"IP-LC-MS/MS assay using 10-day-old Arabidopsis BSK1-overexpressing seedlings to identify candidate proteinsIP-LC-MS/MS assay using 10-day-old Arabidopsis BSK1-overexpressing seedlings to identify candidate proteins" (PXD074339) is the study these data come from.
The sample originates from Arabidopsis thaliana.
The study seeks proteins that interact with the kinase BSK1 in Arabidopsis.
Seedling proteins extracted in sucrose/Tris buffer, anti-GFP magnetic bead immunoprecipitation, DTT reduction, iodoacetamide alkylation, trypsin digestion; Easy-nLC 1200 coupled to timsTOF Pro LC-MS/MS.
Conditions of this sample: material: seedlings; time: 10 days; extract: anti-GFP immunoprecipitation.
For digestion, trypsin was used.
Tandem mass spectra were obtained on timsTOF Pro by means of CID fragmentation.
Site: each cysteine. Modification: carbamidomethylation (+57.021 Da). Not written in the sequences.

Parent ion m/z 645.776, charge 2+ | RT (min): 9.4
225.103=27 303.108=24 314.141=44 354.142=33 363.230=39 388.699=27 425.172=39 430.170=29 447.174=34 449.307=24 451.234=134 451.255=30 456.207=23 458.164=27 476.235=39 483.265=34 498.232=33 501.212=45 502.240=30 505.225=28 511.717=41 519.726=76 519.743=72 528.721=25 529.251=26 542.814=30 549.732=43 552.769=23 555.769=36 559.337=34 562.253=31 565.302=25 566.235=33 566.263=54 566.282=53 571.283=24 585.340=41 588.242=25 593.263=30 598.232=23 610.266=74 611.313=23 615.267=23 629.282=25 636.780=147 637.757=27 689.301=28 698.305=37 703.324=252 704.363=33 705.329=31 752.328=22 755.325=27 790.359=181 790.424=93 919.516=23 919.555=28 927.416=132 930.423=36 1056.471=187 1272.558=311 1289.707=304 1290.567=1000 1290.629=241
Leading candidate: AYEHSHDFER (prob. 99%)
Modified residues: none; Monoisotopic mass: 1289.5425 Da; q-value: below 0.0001; Precursor neutral mass: 1289.537 Da
What each peak is:
1290.567	precursor
703.324	y5
790.359	y6
636.780	precursor-H2O^2+
451.234	y3
927.416	y7
519.726	y8-H2O^2+
610.266	y9^2+
566.263	y4
501.212	b4
354.142	internal EHS
588.242	b5